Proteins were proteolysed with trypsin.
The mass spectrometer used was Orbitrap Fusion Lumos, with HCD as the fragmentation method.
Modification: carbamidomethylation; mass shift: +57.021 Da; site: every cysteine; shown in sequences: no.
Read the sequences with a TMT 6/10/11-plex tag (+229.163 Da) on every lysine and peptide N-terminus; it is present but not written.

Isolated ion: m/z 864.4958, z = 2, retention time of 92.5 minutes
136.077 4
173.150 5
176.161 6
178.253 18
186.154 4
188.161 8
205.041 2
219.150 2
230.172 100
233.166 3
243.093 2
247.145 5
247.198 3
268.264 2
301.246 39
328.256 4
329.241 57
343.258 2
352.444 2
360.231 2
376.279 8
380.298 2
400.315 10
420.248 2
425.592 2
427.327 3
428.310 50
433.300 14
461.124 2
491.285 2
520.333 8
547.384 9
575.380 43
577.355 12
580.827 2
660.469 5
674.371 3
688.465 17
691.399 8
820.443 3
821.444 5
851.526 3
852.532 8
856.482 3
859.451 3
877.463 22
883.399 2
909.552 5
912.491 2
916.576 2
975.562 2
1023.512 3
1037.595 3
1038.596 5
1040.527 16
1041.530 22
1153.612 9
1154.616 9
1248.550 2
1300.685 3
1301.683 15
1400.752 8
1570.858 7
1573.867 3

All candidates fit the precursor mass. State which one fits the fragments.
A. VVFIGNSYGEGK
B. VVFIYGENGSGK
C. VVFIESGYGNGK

Answer: B
The b and y ions that match come to 9 for A, 16 for B and 9 for C.

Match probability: 0.99
Assignments: 136.077 -> immonium Y, 219.150 -> int VF-CO, 230.172 -> cleaved tag, 247.145 -> int VF, 301.246 -> a1, 329.241 -> b1, 360.231 -> int VFI, 376.279 -> y1, 400.315 -> a2, 428.310 -> b2, 433.300 -> y2, 520.333 -> y3, 547.384 -> a3, 575.380 -> b3, 577.355 -> y4, 660.469 -> a4, 674.371 -> y5-NH3, 688.465 -> b4, 691.399 -> y5, 820.443 -> y6, 851.526 -> b5, 859.451 -> y7-H2O, 877.463 -> y7, 1037.595 -> b7, 1040.527 -> y8, 1153.612 -> y9, 1154.616 -> y9 isotope, 1300.685 -> y10